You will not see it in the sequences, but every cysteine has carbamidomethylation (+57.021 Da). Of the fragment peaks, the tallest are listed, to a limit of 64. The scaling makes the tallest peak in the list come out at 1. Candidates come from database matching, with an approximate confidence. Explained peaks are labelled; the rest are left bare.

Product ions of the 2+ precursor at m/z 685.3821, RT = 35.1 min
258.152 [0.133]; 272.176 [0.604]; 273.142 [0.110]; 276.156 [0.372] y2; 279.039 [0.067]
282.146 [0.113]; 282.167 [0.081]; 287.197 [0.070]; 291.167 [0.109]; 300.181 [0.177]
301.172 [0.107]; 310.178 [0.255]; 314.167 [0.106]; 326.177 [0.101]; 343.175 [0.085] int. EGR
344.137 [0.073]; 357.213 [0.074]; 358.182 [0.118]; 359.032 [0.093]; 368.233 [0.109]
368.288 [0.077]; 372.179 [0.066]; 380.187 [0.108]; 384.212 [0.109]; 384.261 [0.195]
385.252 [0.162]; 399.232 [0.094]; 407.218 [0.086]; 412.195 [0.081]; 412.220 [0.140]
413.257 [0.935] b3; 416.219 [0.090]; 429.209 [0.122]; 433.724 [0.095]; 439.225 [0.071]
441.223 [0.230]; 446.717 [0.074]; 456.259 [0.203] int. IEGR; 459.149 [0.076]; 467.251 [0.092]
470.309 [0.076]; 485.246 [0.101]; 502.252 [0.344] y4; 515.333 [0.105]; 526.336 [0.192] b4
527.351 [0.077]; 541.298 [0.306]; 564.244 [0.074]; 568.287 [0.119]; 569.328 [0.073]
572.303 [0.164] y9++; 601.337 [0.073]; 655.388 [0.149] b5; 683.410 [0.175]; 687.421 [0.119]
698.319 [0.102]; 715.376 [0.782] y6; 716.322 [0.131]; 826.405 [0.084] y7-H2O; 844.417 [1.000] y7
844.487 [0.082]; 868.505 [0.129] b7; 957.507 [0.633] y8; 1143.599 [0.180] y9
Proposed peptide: LLWIEGRPEEK
Certainty: 0.99
PTMs: none | Formula: C63H100N16O18 | Theoretical neutral mass: 1368.7402 Da | Cleavages seen: 6 of 10 | Measured neutral mass: 1368.750 Da

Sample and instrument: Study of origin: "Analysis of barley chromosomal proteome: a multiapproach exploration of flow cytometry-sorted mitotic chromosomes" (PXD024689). The sample derives from Hordeum vulgare. The peptides result from digestion with trypsin. Tandem mass spectra were obtained on maXis.